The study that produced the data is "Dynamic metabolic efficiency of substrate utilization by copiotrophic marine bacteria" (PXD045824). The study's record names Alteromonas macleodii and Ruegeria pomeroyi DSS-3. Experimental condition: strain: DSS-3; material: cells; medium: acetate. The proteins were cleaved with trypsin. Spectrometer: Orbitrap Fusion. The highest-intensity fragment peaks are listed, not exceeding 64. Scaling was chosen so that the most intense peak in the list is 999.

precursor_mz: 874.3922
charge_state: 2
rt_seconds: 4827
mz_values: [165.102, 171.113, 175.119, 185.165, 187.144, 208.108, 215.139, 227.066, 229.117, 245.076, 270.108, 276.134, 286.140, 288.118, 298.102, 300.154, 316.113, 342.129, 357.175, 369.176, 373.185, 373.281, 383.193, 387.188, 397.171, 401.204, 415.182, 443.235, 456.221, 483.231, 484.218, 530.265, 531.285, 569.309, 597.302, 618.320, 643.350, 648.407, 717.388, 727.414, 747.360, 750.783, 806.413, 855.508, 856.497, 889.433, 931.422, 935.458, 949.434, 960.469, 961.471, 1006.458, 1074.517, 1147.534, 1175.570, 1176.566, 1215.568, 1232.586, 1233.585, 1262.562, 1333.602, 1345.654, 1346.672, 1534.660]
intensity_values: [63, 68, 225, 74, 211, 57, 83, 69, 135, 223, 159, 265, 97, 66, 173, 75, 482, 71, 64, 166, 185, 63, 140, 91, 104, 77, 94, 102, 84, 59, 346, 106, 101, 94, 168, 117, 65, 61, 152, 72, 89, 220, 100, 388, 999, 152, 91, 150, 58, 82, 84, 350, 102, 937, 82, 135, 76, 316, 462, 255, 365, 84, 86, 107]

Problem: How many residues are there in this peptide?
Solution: The peptide is 16 residues long.

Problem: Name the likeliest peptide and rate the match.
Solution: EDAVADPDEYLSGPNR (99%)

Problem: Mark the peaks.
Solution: y1 at 175.119, b2-H2O at 227.066, b2 at 245.076, int DAV at 286.140, a3 at 288.118, b3-H2O at 298.102, b3 at 316.113, int PDE at 342.129, int DAVA at 357.175, int VADP at 383.193, a4 at 387.188, b4-H2O at 397.171, b4 at 415.182, y4 at 443.235, y5 at 530.265, y6 at 643.350, y7 at 806.413, y8 at 935.458, y10 at 1147.534, y11 at 1262.562, y12 at 1333.602
Probable co-eluting peptide: LDATLGTNAGDVGGTLDR (2+, m/z 873.44): b2 at 229.117, b3 at 300.154, b4 at 401.204, y6 at 618.320, y7 at 717.388, y9 at 889.433, y10 at 960.469, y11 at 1074.517, y12 at 1175.570, y13 at 1232.586